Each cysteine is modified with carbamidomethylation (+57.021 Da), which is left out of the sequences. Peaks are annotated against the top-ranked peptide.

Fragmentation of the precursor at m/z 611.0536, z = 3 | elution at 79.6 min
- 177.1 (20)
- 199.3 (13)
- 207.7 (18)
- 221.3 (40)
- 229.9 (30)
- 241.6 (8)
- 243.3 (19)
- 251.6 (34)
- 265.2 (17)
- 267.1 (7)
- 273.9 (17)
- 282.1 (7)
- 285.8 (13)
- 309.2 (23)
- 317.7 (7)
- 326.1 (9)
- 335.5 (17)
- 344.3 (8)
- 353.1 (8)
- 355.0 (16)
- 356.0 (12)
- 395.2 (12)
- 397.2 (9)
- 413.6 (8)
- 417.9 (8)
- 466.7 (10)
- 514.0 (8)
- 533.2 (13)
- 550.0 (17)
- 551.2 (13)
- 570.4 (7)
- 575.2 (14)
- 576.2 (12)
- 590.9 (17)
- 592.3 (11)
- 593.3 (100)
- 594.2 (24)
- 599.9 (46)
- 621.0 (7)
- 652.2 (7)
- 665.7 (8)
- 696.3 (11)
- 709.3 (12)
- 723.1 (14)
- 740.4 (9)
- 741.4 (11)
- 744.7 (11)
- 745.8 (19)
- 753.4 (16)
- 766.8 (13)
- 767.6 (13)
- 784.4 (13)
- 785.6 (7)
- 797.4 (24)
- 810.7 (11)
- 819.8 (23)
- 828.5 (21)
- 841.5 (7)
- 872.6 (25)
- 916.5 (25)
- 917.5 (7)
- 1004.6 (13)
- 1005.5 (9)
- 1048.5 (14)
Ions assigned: none made
Suggested sequence: unknown
Precursor neutral mass: 1830.139 Da

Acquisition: The biological material was derived from Mus musculus. The sample: treatment: pulsed SILAC heavy lysine diet. The protease used was trypsin. Fragmentation technique: CID. Fragment masses are of low resolution, good to about 0.5 m/z.